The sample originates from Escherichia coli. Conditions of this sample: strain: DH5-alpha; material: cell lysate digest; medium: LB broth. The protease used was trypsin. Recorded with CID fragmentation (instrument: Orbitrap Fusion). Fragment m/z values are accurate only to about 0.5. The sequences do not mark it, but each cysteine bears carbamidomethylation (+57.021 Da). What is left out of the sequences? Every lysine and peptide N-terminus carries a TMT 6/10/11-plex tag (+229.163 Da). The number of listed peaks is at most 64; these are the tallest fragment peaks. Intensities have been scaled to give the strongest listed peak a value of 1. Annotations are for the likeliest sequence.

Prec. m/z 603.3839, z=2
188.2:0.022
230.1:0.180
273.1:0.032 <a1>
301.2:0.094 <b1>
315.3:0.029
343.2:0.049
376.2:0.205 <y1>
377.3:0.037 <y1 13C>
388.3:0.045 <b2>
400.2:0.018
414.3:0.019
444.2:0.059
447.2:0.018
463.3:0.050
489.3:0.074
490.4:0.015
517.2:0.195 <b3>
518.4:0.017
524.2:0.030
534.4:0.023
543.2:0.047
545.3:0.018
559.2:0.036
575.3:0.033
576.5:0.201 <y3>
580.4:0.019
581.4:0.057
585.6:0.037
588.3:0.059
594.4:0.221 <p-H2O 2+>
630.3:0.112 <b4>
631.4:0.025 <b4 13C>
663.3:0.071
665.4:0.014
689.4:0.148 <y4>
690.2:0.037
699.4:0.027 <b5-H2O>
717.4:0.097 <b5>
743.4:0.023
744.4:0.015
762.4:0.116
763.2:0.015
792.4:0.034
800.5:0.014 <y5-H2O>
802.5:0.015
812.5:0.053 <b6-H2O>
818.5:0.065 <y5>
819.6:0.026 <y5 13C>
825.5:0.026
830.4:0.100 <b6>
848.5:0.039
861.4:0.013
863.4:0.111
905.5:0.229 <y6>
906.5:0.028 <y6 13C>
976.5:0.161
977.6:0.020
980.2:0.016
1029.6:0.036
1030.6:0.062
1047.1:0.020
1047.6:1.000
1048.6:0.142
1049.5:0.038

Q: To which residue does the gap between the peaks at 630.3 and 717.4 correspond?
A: Delta = 87.1; match: serine (S) (residue mass 87.0).

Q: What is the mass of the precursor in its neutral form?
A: With 1.00728 as the proton mass, (m/z − 1.00728) × 2 = 1204.753 Da.

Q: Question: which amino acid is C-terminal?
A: The residue is lysine (K).

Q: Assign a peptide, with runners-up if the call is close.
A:
1. ASEISIK	99%